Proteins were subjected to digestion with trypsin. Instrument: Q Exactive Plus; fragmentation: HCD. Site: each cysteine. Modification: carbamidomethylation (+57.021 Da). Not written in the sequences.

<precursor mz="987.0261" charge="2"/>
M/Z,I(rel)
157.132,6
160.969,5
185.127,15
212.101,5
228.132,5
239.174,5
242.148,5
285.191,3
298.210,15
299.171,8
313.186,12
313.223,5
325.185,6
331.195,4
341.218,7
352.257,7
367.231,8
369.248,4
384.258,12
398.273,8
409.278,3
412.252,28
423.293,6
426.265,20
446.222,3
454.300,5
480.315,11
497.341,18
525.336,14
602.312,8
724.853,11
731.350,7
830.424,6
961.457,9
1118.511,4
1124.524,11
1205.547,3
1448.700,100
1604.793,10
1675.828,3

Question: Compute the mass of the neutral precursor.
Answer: The m/z less the proton mass (1.00728), all multiplied by 2, is 1972.038 Da.

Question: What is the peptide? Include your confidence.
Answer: ALLAGVPNLYMVEGVDSPK
Probability: 0.99

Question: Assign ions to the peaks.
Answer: y13 = 1448.700, b5 = 426.265, a6 = 497.341, b2 = 185.127, b3 = 298.210, b6 = 525.336, y3-H2O = 313.186, y13^2+ = 724.853, y10 = 1124.524, y15 = 1604.793, y9 = 961.457, a5 = 398.273, y6 = 602.312, internal LAGV = 341.218, y7 = 731.350, internal PNL = 325.185, y8 = 830.424, a2 = 157.132, internal PN = 212.101, internal NL = 228.132, internal LAG = 242.148, b4 = 369.248, y3 = 331.195, y16 = 1675.828, y4 = 446.222

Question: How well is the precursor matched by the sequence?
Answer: theoretical_mz=987.0243; error=+1.9 ppm.